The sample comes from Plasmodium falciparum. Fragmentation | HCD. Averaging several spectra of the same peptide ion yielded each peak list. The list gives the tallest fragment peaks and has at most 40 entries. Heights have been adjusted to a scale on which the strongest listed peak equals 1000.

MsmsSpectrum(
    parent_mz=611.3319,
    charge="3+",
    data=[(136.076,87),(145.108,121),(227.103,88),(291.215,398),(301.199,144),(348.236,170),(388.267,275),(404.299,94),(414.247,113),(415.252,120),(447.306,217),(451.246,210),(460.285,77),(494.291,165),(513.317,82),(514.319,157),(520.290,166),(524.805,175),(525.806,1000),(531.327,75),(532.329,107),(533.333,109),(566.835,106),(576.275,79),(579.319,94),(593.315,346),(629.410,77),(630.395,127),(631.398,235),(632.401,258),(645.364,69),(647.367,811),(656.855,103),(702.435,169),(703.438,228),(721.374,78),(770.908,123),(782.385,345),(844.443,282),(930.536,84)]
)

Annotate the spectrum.
145.108 is intact tag, 291.215 is y1, 451.246 is y2, 460.285 is y5++, 520.290 is b3, 525.806 is y6++, 593.315 is b7++, 647.367 is y4, 656.855 is y8++, 721.374 is y9++, 770.908 is y10++, 782.385 is b5

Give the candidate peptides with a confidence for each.
(itraq4)-FVEFDMK(itraq4)PVC(cam)K(itraq4) [99%]

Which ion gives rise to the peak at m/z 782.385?
The ion b5 accounts for m/z 782.385: the first 5 residues (FVEFD), charge 1+.

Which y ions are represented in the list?
y1, y2, y4, y5, y6, y8, y9 and y10.

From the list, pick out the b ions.
b3, b5 and b7.